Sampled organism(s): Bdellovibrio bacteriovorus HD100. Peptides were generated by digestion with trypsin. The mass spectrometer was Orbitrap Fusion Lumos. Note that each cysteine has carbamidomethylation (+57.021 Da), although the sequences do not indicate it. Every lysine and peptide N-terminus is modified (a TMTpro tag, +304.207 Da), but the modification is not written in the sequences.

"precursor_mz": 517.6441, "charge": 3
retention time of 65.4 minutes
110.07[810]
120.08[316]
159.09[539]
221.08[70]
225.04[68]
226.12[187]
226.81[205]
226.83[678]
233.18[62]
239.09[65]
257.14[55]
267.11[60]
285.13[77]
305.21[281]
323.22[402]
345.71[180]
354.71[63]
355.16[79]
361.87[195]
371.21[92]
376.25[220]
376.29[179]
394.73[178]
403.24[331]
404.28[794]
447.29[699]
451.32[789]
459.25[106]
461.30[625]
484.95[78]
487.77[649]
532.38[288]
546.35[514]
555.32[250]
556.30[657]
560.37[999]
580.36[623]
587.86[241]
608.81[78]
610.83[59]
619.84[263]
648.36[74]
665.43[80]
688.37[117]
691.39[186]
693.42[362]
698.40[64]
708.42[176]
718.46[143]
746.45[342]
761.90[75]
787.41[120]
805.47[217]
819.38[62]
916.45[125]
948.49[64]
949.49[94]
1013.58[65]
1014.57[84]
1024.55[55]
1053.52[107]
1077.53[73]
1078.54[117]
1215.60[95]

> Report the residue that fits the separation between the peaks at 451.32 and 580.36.
The step is 129.04; glutamate (E) has residue mass 129.04 and matches it.

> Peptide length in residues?
The peptide has 8 residues.

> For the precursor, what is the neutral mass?
1549.910 Da, i.e. (m/z − 1.00728) × 3.

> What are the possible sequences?
VGVWPQEK, 99%

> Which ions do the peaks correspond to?
451.32 y1 +K, 580.36 y2 +E, 708.42 y3 +Q, 354.71 y3++, 805.47 y4 +P, 403.24 y4++, 404.28 b1 +V, 461.30 b2 +G, 560.37 b3 +V, 746.45 b4 +W, 691.39 y3-NH3, 345.71 y3-H2O++, 394.73 y4-NH3++, 376.29 a1, 532.38 a3, 718.46 a4, 226.12 int(PQ), 355.16 int(PQE), 159.09 imm(W), 305.21 tag ion

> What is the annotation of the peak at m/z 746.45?
That peak, m/z 746.45, is b4: the first 4 residues (VGVW), charge 1+.